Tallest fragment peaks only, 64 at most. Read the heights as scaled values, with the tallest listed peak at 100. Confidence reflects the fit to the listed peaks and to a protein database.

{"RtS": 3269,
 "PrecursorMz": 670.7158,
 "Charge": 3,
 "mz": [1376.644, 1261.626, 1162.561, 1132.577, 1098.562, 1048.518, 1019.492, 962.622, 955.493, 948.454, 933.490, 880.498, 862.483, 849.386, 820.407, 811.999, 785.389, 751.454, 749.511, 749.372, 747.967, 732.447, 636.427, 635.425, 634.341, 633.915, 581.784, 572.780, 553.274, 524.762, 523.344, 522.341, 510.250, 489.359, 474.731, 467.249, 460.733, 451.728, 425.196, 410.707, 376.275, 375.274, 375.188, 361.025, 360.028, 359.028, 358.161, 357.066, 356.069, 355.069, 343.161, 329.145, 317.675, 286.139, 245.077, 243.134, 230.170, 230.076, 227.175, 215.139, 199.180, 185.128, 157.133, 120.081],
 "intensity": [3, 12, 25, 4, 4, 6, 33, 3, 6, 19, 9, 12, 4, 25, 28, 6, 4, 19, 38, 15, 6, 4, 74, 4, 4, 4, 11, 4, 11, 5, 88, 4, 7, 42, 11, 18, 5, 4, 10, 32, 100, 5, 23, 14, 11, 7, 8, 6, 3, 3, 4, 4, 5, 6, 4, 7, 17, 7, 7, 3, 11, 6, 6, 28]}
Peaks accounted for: 376.275 [y1], 523.344 [y2], 636.427 [y3], 749.511 [y4], 962.622 [y7], 634.341 [b4], 749.372 [b5], 820.407 [b6], 933.490 [b7], 1048.518 [b8], 1162.561 [b10], 1261.626 [b11], 1098.562 [b10-CH4SO], 157.133 [internal-AL-CO], 185.128 [internal-AL], 199.180 [internal-IL-CO], 227.175 [internal-IL], 230.076 [internal-DGG], 286.139 [internal-LDG], 329.145 [internal-DGGV], 343.161 [internal-LDGG], 120.081 [Imm-F], 230.170 [tag ion]
Possible sequences:
1) [+229.1629]-SLGM[+15.9949]DALDGGVILFK[+229.1629] (almost certain, 99%)
Modified residues: a TMT 6/10/11-plex tag on the N-terminus, oxidation on M4 and a TMT 6/10/11-plex tag on K15 | Molecular formula: C85[13C]8H154N18[15N]2O26S | Error: -0.9 ppm | Matched intensity: 55% | Cleavages seen: 10 of 14 | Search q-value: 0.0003 | Order not fixed by the main ion series: S1-M4
Probably co-isolated: [+229.1629]-LM[+15.9949]EDDVALEDFLK[+229.1629] (3+), giving 489.359 [y2], 751.454 [y4], 849.386 [b5], 880.498 [y5], 948.454 [b6], 1019.492 [b7], 1132.577 [b8], 1376.644 [b10]

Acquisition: Sample origin: Oceanidesulfovibrio marinus. Digestion of the proteins employed trypsin. Fragmentation by HCD; spectra measured on Q Exactive Plus.